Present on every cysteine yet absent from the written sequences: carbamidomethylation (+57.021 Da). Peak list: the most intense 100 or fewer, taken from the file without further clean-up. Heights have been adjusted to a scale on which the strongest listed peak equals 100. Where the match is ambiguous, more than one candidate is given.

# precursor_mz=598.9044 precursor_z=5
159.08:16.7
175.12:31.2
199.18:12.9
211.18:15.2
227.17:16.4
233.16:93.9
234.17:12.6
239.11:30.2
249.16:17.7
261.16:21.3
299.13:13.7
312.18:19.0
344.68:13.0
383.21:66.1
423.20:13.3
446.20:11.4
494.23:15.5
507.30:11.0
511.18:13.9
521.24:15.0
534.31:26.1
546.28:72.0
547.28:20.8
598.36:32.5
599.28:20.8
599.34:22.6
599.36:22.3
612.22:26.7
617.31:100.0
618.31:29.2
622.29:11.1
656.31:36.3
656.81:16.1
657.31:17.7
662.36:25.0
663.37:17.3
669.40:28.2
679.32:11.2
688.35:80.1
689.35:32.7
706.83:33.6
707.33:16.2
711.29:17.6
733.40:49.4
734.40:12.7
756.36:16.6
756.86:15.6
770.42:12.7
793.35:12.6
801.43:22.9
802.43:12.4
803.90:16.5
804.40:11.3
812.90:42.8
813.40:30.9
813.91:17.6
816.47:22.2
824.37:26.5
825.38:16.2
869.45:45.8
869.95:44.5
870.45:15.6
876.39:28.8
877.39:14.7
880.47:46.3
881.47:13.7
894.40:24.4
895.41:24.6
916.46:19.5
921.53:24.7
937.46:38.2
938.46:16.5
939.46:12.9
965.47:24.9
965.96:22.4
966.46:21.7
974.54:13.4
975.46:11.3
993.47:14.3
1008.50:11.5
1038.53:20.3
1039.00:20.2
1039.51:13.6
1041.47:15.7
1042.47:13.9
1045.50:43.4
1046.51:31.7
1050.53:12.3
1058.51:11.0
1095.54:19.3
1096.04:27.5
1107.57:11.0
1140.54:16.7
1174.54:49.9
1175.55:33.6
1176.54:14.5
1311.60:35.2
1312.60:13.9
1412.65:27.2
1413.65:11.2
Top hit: LFGDIHAQGNTVILVTHEEDIAAYAHR (0.99)
Modified residues: none
Molecular formula: C133H204N38O41
Calculated mass: 2989.5046 Da
Mass error: -6.3 ppm
Bond coverage: 16 of 26
Species: Flavobacterium johnsoniae
Precursor neutral mass: 2989.486 Da
Order not fixed by the main ion series: L1-F2, G3-V12
Assignments: {"617.31": "y5", "233.16": "a2", "688.35": "y6", "546.28": "y4", "383.21": "y3", "1174.54": "y10", "869.45": "y15²⁺", "869.95": "y15²⁺ iso1", "1045.50": "y9", "812.90": "y14²⁺", "656.31": "y11²⁺", "1311.60": "y11", "706.83": "y12²⁺", "1175.55": "y10 iso1", "689.35": "y6 iso1", "1046.51": "y9 iso1", "175.12": "y1", "813.40": "y14²⁺ iso1", "239.11": "TH internal", "618.31": "y5 iso1", "1096.04": "b20²⁺ iso1", "1412.65": "y12", "801.43": "y7", "261.16": "b2", "547.28": "y4 iso1", "916.46": "y8", "1095.54": "b20²⁺", "312.18": "y2", "657.31": "y11²⁺ iso2", "813.91": "y14²⁺ iso2", "756.36": "y13²⁺", "803.90": "y14-H2O²⁺", "227.17": "IL internal", "707.33": "y12²⁺ iso1", "656.81": "y11²⁺ iso1", "756.86": "y13²⁺ iso1", "870.45": "y15²⁺ iso2", "1176.54": "y10 iso2", "511.18": "HEED internal", "1312.60": "y11 iso1", "423.20": "GDIH internal", "344.68": "y6²⁺", "199.18": "IL-CO internal", "234.17": "a2 iso1", "802.43": "y7 iso1", "804.40": "y14-H2O²⁺ iso1", "1413.65": "y12 iso1"}

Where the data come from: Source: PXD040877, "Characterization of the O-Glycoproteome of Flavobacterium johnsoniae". The biological material was derived from Flavobacterium johnsoniae UW101. Conditions of this sample: strain: UW101; material: soluble fraction; extract: SDS-PAGE gel bands, trypsin digest. The digesting enzyme was trypsin. Instrument of acquisition: Orbitrap Fusion Lumos.